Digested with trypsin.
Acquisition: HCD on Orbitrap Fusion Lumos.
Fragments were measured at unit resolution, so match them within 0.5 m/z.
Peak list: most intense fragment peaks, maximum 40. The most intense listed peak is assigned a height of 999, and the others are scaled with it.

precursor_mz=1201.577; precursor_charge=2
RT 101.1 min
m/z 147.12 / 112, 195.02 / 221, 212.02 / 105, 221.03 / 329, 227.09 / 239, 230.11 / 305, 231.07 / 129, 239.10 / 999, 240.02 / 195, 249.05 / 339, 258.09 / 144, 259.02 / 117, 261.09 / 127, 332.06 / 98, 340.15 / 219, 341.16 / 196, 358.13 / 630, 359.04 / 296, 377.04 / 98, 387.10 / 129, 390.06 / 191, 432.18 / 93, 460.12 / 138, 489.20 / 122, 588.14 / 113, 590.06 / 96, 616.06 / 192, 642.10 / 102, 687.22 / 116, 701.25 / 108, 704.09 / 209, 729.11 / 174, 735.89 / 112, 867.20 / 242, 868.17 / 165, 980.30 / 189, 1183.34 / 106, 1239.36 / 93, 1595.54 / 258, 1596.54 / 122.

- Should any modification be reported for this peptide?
  No modification to report.

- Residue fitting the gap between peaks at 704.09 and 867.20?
  Gap 163.11: tyrosine (Y), residue mass 163.06.

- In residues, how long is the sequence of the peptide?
  21 amino acid residues.

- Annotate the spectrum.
  y1 at 147.12, a2 at 221.03, b2 at 249.05, y2 at 261.09, b3-H2O at 332.06, y3-H2O at 340.15, y3 at 358.13, b4-H2O at 460.12, y4 at 489.20, y5 or b5-NH3 at 590.06, y7-NH3 at 687.22, y7 at 704.09, y8 at 867.20, y8 isotope at 868.17, y9 at 980.30, y11-NH3 at 1239.36, y14 at 1595.54, y14 isotope at 1596.54

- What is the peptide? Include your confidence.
  TFTQEEAPELFEIYGGTMPNK - 99%

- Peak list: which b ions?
  b2.

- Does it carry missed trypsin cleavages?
  None present.

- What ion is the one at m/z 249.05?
  The peak at m/z 249.05 is b2: the first 2 residues (TF), charge 1+.